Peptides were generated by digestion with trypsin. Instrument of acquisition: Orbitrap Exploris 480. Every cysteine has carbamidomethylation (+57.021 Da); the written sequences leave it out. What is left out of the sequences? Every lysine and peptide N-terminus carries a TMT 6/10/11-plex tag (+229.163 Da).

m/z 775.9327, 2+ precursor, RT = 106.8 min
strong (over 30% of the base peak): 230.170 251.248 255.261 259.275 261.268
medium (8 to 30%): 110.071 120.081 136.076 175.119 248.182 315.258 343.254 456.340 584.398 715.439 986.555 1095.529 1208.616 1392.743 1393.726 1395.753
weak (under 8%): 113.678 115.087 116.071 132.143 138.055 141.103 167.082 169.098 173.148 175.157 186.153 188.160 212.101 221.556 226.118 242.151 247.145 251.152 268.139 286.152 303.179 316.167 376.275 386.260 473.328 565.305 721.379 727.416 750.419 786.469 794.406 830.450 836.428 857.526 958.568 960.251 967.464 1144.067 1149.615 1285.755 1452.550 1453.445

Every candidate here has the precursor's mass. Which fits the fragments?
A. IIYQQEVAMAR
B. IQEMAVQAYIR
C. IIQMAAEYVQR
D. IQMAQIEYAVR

IIQMAAEYVQR, labeled C. Ion matches (b and y): 5 for A, 3 for B, 15 for C and 4 for D.

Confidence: 0.99
Peaks accounted for:
175.119 y1
303.179 y2
565.305 y4
836.428 y7
967.464 y8
1095.529 y9
1208.616 y10
343.254 b1
456.340 b2
584.398 b3
715.439 b4
786.469 b5
857.526 b6
986.555 b7
1149.615 b8
286.152 y2-NH3
315.258 a1
958.568 a7
136.076 immonium Y
230.170 cleaved tag